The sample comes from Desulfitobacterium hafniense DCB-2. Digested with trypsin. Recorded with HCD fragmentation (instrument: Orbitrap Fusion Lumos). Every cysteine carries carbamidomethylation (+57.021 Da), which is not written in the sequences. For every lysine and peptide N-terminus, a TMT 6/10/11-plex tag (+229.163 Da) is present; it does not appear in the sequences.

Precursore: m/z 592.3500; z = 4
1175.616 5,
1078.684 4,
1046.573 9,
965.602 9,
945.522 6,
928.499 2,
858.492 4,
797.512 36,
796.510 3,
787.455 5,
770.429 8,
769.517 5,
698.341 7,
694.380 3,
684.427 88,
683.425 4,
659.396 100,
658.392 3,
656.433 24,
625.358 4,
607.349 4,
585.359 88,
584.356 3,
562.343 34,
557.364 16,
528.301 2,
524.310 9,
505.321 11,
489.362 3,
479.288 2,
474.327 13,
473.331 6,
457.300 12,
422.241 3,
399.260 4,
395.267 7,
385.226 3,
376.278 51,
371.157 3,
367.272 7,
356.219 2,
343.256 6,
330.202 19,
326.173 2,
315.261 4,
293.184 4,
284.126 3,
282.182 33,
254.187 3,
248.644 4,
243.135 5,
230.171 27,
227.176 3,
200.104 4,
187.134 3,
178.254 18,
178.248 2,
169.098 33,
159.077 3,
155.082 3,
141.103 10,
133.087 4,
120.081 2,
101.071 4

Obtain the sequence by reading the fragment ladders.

Since the precursor at m/z 592.3500 has charge 4+, its neutral mass is 2365.371 Da.

The y series goes from the C-terminus, and its starting value is water plus a proton (19.018):
y1 376.278: +357.260 = K(+229.16)
y2 505.321: +129.043 = E
y3 562.343: +57.022 = G
y4 659.396: +97.053 = P
y5 787.455: +128.059 = Q
y6 858.492: +71.037 = A
y7 945.522: +87.030 = S
y8 1046.573: +101.051 = T
y9 1175.616: +129.043 = E
Taking the last y ion from MH+ leaves 1190.76 = a gap of unknown composition

The b ions, taken from the N-terminus, build up from a proton (1.007):
b1 343.256: +342.249 = L/I with the terminal +229.16
b ion 457.300: +114.044 = possibly N, or G + G
b ion 585.359: +128.059 = Q
b ion 684.427: +99.068 = V
b ion 797.512: +113.085 = L/I
b ion 965.602: +168.090 = a gap consistent with A + P
b ion 1078.684: +113.082 = L/I

Across the two ladders, b 1078.684 to the complement of y 1175.616: 113.09 = L/I

What the steps support is L(114.044 Da)QVL(168.090 Da)LLETSAQPGEK; they leave the rest open. L stands for leucine or isoleucine, which have the same mass.

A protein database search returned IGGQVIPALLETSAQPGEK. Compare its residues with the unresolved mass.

- GG: calculated 114.043, observed 114.044
- PA: calculated 168.090, observed 168.090
Whole peptide: calculated 2365.362 Da, measured 2365.371.

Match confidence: 0.99
Annotated peaks:
* 101.07 = Q immonium
* 141.10 = internal PA-CO
* 155.08 = internal PG
* 159.08 = internal SA
* 169.10 = internal PA
* 200.10 = internal AQ
* 227.18 = internal LL
* 230.17 = intact tag
* 243.14 = internal LE
* 282.18 = internal IPA
* 284.13 = internal PGE
* 315.26 = a(1)
* 330.20 = y(4)++
* 343.26 = b(1)
* 356.22 = internal LLE
* 376.28 = y(1)
* 385.23 = y(5)-H2O++
* 395.27 = internal IPAL
* 457.30 = b(3)
* 505.32 = y(2)
* 524.31 = internal PALLE
* 557.36 = a(4)
* 562.34 = y(3)
* 585.36 = b(4)
* 625.36 = internal PALLET
* 656.43 = a(5)
* 659.40 = y(4)
* 684.43 = b(5)
* 769.52 = a(6)
* 770.43 = y(5)-NH3
* 787.46 = y(5)
* 797.51 = b(6)
* 858.49 = y(6)
* 928.50 = y(7)-NH3
* 945.52 = y(7)
* 965.60 = b(8)
* 1046.57 = y(8)
* 1078.68 = b(9)
* 1175.62 = y(9)